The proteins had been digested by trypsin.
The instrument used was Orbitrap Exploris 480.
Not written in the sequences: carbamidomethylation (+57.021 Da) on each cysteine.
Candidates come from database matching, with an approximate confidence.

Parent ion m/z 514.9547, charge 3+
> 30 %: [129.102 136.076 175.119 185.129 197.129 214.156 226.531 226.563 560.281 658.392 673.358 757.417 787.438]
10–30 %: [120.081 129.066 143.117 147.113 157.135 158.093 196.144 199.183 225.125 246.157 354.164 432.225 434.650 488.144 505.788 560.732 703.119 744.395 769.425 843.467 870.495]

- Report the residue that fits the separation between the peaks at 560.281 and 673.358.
  For a gap of 113.077, the match is leucine or isoleucine (L/I), with residue mass 113.084.

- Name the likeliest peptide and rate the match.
  KLEELSGIIQEQR (99%)

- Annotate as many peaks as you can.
  - 175.119: y_1+
- 432.225: y_3+
- 560.281: y_4+
- 673.358: y_5+
- 843.467: y_7+
- 757.417: b_7+
- 870.495: b_8+
- 158.093: y_1-NH3+
- 769.425: y_6-NH3+

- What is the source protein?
  60S ribosomal protein L36 (FOMPIDRAFT_1022307, S8G045, Fomitopsis schrenkii), residues 85 to 97.

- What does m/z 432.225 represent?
  The signal at m/z 432.225 corresponds to y_3+, namely the last 3 residues (EQR), charge 1+.

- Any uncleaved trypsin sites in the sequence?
  The missed-cleavage count is 1, with no cut after K1.